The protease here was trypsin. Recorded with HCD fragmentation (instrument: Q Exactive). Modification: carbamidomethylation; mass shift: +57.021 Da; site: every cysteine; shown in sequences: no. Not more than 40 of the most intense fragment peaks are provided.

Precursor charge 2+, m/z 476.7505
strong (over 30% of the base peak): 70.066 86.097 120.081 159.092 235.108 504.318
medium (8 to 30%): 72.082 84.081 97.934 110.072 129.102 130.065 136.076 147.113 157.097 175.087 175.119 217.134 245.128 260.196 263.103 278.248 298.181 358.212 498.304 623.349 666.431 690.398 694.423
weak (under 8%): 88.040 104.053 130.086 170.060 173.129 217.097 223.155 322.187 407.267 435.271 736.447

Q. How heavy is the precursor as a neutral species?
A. 951.486 Da, calculated as (m/z − 1.00728) × 2.

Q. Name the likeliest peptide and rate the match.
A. DFWPFIK, probability 98%

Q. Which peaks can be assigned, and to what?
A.
m/z 70.066: immonium P
m/z 84.081: immonium K-NH3
m/z 86.097: immonium L/I
m/z 88.040: a1
m/z 120.081: immonium F
m/z 129.102: y1-H2O
m/z 130.086: y1-NH3
m/z 147.113: y1
m/z 159.092: immonium W
m/z 217.134: PF-CO internal
m/z 235.108: a2
m/z 245.128: PF internal
m/z 260.196: y2
m/z 263.103: b2
m/z 358.212: PFI internal
m/z 407.267: y3
m/z 504.318: y4
m/z 690.398: y5

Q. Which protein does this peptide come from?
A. Nuclear pore protein (NEMVEDRAFT_v1g242660, A7S3U8), residues 218 to 224.